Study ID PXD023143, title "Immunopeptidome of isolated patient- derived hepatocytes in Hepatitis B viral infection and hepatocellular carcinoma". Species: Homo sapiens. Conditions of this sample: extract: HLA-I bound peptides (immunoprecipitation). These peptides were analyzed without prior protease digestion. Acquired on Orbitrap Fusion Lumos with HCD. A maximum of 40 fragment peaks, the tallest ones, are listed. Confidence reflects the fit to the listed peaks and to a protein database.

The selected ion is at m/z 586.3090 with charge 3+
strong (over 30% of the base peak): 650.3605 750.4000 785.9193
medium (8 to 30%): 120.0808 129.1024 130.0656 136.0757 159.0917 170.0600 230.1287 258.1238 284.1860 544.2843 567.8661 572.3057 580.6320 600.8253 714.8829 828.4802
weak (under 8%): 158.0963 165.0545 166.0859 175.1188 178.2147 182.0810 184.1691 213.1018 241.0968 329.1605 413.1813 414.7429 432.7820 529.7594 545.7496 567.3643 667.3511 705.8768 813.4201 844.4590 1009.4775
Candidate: WAAEVISNARENIQR - near certain, 99%
Chemical formula: C75H121N25O24
Calculated monoisotopic mass: 1755.9016 Da
Error: +2.0 ppm
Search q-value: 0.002
From protein: Serum amyloid A-2 protein (SAA2, P0DJI9)
Precursor neutral mass: 1755.905 Da
Order not shown by the fragments: S7-Q14
Peak annotations:
immonium W 159.09
y1 175.12
a2 230.13
b2 258.12
b3 329.16
y9²⁺ 544.28
p-NH3³⁺ 580.63
y10²⁺ 600.83
y11²⁺ 650.36
y12-H2O²⁺ 705.88
y12²⁺ 714.88
y13²⁺ 750.40
y14²⁺ 785.92